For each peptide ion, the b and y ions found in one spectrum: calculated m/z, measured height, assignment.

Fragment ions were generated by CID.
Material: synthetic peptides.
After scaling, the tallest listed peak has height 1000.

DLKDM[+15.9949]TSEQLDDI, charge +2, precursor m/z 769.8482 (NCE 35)
[229.12, 40] = b2 | [247.13, 80] = y2 |
[357.21, 100] = b3 | [362.16, 110] = y3 |
[468.70, 40] = b8^2 | [472.24, 120] = b4 |
[475.24, 250] = y4 | [532.73, 40] = b9^2 |
[589.27, 250] = b10^2 | [603.30, 460] = y5 |
[619.28, 290] = b5 | [646.79, 560] = b11^2 |
[655.79, 310] = y11^2 | [704.30, 1000] = b12^2 |
[712.33, 240] = y12^2 | [720.32, 460] = b6 |
[732.34, 290] = y6 | [807.36, 300] = b7 |
[819.37, 250] = y7 | [920.42, 160] = y8 |
[936.40, 590] = b8 | [1064.46, 580] = b9 |
[1067.46, 20] = y9 | [1177.54, 670] = b10 |
[1182.48, 360] = y10 | [1292.57, 260] = b11 |
[1310.58, 100] = y11 | [1407.59, 50] = b12

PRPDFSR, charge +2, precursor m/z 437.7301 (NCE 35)
[175.12, 80] = y1 | [254.16, 320] = b2 |
[262.15, 10] = y2 | [350.67, 10] = b6^2 |
[389.20, 60] = y6^2 | [409.22, 1000] = y3 |
[466.24, 620] = b4 | [524.25, 20] = y4 |
[613.31, 40] = b5 | [621.30, 570] = y5 |
[700.34, 60] = b6

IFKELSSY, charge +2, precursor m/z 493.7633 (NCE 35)
[182.08, 130] = y1 | [259.65, 10] = b4^2 |
[261.16, 200] = b2 | [269.11, 110] = y2 |
[356.15, 170] = y3 | [363.69, 30] = y6^2 |
[389.25, 40] = b3 | [403.23, 50] = b7^2 |
[437.22, 80] = y7^2 | [469.23, 40] = y4 |
[518.30, 60] = b4 | [598.27, 70] = y5 |
[631.38, 270] = b5 | [718.41, 140] = b6 |
[726.37, 1000] = y6 | [805.45, 190] = b7 |
[873.44, 260] = y7

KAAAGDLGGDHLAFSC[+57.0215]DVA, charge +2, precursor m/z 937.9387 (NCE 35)
[342.21, 10] = b4 | [371.20, 30] = b9^2 |
[399.24, 20] = b5 | [428.71, 20] = b10^2 |
[464.18, 60] = y4 | [497.24, 10] = b11^2 |
[510.23, 30] = y9^2 | [514.26, 50] = b6 |
[551.21, 20] = y5 | [553.78, 30] = b12^2 |
[567.75, 20] = y10^2 | [589.30, 40] = b13^2 |
[596.26, 20] = y11^2 | [624.77, 30] = y12^2 |
[627.35, 40] = b7 | [662.84, 50] = b14^2 |
[681.31, 20] = y13^2 | [684.37, 30] = b8 |
[698.28, 30] = y6 | [706.35, 40] = b15^2 |
[738.82, 20] = y14^2 | [741.39, 30] = b9 |
[767.34, 50] = y15^2 | [769.32, 40] = y7 |
[786.37, 70] = b16^2 | [802.85, 70] = y16^2 |
[838.37, 80] = y17^2 | [843.88, 540] = b17^2 |
[856.42, 80] = b10 | [873.89, 180] = y18^2 |
[882.40, 50] = y8 | [893.41, 1000] = b18^2 |
[993.47, 30] = b11 | [1019.46, 60] = y9 |
[1106.56, 110] = b12 | [1134.49, 20] = y10 |
[1177.60, 130] = b13 | [1191.51, 40] = y11 |
[1248.53, 40] = y12 | [1324.66, 140] = b14 |
[1361.62, 50] = y13 | [1411.70, 40] = b15 |
[1533.66, 30] = y15 | [1746.78, 30] = y18

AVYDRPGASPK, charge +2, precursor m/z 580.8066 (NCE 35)
[171.11, 50] = b2 | [244.17, 320] = y2 |
[278.66, 70] = y6^2 | [331.20, 90] = y3 |
[356.71, 270] = y7^2 | [402.23, 20] = y4 |
[414.22, 60] = y8^2 | [415.71, 20] = b8^2 |
[449.20, 130] = b4 | [459.26, 100] = y5 |
[495.75, 1000] = y9^2 | [507.75, 20] = b10^2 |
[545.29, 80] = y10^2 | [556.31, 290] = y6 |
[605.30, 260] = b5 | [712.41, 500] = y7 |
[759.38, 30] = b7 | [827.44, 180] = y8 |
[830.42, 220] = b8 | [917.45, 700] = b9 |
[990.50, 470] = y9 | [1014.50, 40] = b10

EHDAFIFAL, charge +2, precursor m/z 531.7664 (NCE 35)
[203.14, 130] = y2 | [350.21, 220] = y3 |
[430.70, 100] = b7^2 | [453.17, 160] = b4 |
[463.29, 50] = y4 | [466.22, 1000] = b8^2 |
[600.24, 70] = b5 | [610.36, 10] = y5 |
[713.33, 280] = b6 | [860.39, 310] = b7 |
[931.43, 200] = b8

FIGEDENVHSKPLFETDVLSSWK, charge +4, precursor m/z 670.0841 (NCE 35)
[261.16, 20] = b2 | [744.37, 20] = y19^3 |
[807.40, 1000] = b14^2 | [844.09, 20] = y22^3